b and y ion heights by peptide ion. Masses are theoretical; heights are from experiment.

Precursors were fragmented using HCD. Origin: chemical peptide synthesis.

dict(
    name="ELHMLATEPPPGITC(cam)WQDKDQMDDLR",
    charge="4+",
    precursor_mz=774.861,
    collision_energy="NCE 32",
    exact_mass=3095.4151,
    ions=[
    (175.119,0.11,"y_1"),
    (243.134,0.02,"b_2"),
    (288.203,0.93,"y_2"),
    (380.193,0.37,"b_3"),
    (403.230,0.16,"y_3"),
    (463.226,0.03,"b_8^2+"),
    (510.743,0.04,"y_8^2+"),
    (511.233,0.31,"b_4"),
    (511.752,0.03,"b_9^2+"),
    (518.257,0.05,"y_4"),
    (560.279,0.03,"b_10^2+"),
    (568.256,0.02,"y_9^2+"),
    (624.317,0.32,"b_5"),
    (632.285,0.02,"y_10^2+"),
    (637.316,0.02,"b_12^2+"),
    (649.297,0.08,"y_5"),
    (659.965,0.21,"y_16^3+"),
    (692.316,0.73,"y_17^3+"),
    (695.354,0.34,"b_6"),
    (724.666,0.49,"y_18^3+"),
    (725.325,0.32,"y_11^2+"),
    (777.356,0.17,"y_6"),
    (796.402,0.13,"b_7"),
    (805.340,0.07,"y_12^2+"),
    (855.864,0.13,"y_13^2+"),
    (892.383,0.17,"y_7"),
    (912.406,0.04,"y_14^2+"),
    (925.445,0.31,"b_8"),
    (940.917,0.17,"y_15^2+"),
    (989.443,1.00,"y_16^2+"),
    (1020.478,0.14,"y_8"),
    (1022.498,0.04,"b_9"),
    (1037.970,0.63,"y_17^2+"),
    (1038.979,0.33,"b_18^2+"),
    (1086.496,0.16,"y_18^2+"),
    (1135.505,0.12,"y_9"),
    (1201.541,0.03,"y_20^2+"),
    (1263.563,0.06,"y_10"),
    (1449.643,0.06,"y_11"),
    (1609.673,0.03,"y_12"),
    (1710.721,0.03,"y_13")
]
)

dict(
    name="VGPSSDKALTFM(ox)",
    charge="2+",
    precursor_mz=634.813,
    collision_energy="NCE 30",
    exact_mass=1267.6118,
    ions=[
    (157.097,0.16,"b_2"),
    (166.053,0.90,"y_1"),
    (254.150,0.03,"b_3"),
    (313.122,0.62,"y_2"),
    (341.182,0.03,"b_4"),
    (414.169,0.21,"y_3"),
    (508.242,0.03,"y_9^2+"),
    (527.253,0.06,"y_4"),
    (556.768,1.00,"y_10^2+"),
    (585.279,0.22,"y_11^2+"),
    (598.291,0.04,"y_5"),
    (671.336,0.03,"b_7"),
    (726.385,0.05,"y_6"),
    (742.373,0.07,"b_8"),
    (841.412,0.10,"y_7"),
    (855.457,0.17,"b_9"),
    (928.444,0.26,"y_8"),
    (956.505,0.16,"b_10"),
    (1015.477,0.28,"y_9"),
    (1103.573,0.13,"b_11"),
    (1112.529,0.06,"y_10"),
    (1169.551,0.09,"y_11")
]
)

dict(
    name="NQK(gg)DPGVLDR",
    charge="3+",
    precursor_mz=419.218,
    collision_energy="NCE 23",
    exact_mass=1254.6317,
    ions=[
    (175.119,0.09,"y_1"),
    (202.119,0.10,"y_3^2+"),
    (243.109,0.13,"b_2"),
    (251.653,0.05,"y_4^2+"),
    (290.146,0.14,"y_2"),
    (300.640,0.09,"b_4^2+"),
    (328.690,0.63,"y_6^2+"),
    (349.167,0.03,"b_5^2+"),
    (377.678,0.07,"b_6^2+"),
    (386.203,0.03,"y_7^2+"),
    (403.230,1.00,"y_3"),
    (427.212,0.05,"b_7^2+"),
    (485.247,0.04,"b_3"),
    (502.298,0.24,"y_4"),
    (507.272,0.32,"y_8^2+"),
    (559.320,0.27,"y_5"),
    (571.302,0.12,"y_9^2+"),
    (600.274,0.19,"b_4"),
    (656.373,0.34,"y_6"),
    (754.348,0.14,"b_6"),
    (771.400,0.03,"y_7"),
    (853.416,0.06,"b_7")
]
)

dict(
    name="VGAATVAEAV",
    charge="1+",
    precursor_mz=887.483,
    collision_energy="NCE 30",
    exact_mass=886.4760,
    ions=[
    (228.134,0.43,"b_3"),
    (299.171,0.62,"b_4"),
    (400.219,1.00,"b_5"),
    (499.287,0.49,"b_6"),
    (570.325,0.22,"b_7"),
    (699.367,0.41,"b_8")
]
)

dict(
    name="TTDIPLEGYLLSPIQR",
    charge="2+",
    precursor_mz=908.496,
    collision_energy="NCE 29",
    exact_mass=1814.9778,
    ions=[
    (175.119,0.03,"y_1"),
    (203.103,0.06,"b_2"),
    (303.178,0.02,"y_2"),
    (318.130,0.54,"b_3"),
    (431.214,0.07,"b_4"),
    (513.314,0.20,"y_4"),
    (528.266,0.03,"b_5"),
    (600.346,0.31,"y_5"),
    (693.393,0.32,"y_12^2+"),
    (713.430,0.21,"y_6"),
    (749.935,0.04,"y_13^2+"),
    (770.393,0.02,"b_7"),
    (826.515,0.19,"y_7"),
    (989.578,0.09,"y_8"),
    (990.478,0.03,"b_9"),
    (1046.599,0.35,"y_9"),
    (1103.562,0.02,"b_10"),
    (1175.642,0.20,"y_10"),
    (1288.726,0.08,"y_11"),
    (1385.779,1.00,"y_12"),
    (1613.890,0.02,"y_14")
]
)